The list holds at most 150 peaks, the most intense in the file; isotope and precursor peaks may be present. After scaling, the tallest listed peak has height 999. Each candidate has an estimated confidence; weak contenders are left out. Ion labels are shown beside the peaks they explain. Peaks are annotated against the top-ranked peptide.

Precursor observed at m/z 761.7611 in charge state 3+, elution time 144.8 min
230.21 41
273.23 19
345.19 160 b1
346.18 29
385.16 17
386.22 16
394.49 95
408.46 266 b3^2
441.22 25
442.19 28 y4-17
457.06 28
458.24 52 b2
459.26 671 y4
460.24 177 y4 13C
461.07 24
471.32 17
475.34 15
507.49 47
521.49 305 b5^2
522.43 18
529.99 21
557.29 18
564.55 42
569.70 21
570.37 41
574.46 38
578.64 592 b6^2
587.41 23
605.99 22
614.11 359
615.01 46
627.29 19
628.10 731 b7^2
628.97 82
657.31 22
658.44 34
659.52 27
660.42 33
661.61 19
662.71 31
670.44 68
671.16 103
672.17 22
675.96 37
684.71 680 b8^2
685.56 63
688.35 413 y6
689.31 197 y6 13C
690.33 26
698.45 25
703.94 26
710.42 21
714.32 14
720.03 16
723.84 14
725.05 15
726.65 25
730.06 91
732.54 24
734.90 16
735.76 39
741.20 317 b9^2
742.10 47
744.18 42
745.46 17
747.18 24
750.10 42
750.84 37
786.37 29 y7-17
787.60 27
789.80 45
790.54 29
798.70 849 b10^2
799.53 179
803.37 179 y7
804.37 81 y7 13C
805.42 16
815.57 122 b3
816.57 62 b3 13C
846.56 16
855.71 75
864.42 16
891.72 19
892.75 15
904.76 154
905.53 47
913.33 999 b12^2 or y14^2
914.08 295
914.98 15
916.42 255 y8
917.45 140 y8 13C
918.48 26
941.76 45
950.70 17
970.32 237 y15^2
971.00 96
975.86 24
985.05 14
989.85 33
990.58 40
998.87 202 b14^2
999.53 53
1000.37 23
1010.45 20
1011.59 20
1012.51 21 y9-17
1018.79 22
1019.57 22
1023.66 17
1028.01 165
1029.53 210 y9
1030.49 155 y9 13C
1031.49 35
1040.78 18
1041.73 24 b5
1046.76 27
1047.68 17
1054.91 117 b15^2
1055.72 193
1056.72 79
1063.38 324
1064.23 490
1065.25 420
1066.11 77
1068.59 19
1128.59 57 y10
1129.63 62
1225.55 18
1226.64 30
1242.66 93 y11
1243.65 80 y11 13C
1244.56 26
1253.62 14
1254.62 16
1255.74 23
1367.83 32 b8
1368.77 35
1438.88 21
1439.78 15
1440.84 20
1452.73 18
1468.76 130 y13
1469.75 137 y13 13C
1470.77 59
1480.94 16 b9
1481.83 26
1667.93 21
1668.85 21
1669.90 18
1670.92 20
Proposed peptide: [TMT6plex]-DLK[TMT6plex]PENVLLDNDGNIR
Match confidence: secure
Modified residues: a TMT 6/10/11-plex tag on the N-terminus and a TMT 6/10/11-plex tag on K3
Molecular formula: C93[13C]8H169N25[15N]2O32
Theoretical neutral mass: 2282.2636 Da
Precursor mass error: -0.9 ppm
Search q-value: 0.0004
Protein match: Rhodopsin kinase GRK1 (Grk1, Q9WVL4)
Protein's organism: Mus musculus
Precursor neutral mass: 2282.261 Da
Stretches of unproven order: P4-E5, N11-D12, G13-N14

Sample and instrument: Sample from Mus musculus. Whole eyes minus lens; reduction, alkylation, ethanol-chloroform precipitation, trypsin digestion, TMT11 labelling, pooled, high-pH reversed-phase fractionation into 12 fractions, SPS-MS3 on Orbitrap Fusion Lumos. Digestion protease: trypsin. The fragmentation method was CID, and the measurements were made on Orbitrap Fusion Lumos. MS2 resolution: low (0.5 m/z tolerance).